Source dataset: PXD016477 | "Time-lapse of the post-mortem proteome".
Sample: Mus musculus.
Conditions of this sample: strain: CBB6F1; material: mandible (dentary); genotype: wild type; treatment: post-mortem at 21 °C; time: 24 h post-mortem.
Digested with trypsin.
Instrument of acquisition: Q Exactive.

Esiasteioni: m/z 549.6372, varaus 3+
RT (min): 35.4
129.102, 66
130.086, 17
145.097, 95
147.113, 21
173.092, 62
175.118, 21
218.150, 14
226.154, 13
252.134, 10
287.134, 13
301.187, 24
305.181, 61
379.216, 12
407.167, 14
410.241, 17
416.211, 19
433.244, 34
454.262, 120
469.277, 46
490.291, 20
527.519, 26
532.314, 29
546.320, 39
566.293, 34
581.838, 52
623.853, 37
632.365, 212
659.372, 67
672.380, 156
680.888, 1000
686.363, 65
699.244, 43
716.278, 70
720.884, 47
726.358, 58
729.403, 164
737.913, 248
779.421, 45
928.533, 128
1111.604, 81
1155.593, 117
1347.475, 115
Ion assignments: y1-H2O (129.102); y1-NH3 (130.086); a2 (145.097); y1 (147.113); b2 (173.092); y2 (218.150); b3 (287.134); internal-TAK (301.187); y3 (305.181); y4-NH3 (416.211); y4 (433.244); y12 3+ (454.262); y5 (532.314); y9 2+ (546.320); y10 2+ (581.838); y11-NH3 2+ (623.853); y11 2+ (632.365); y12-NH3 2+ (672.380); y12 2+ (680.888); y13-NH3 2+ (729.403); y13 2+ (737.913)
Hits:
- TANPTAKRQFVQSAK	near certain, 99%
Calculated monoisotopic mass: 1645.8900 Da
Mass error: -0.1 ppm
Intensity explained: 70%
Bond coverage: 10 of 14
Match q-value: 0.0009
From protein: Talin-1 (Tln1, P26039)
Protein's organism: Mus musculus
Precursor neutral mass: 1645.890 Da
Order taken from the database: T1-A2, K7-F10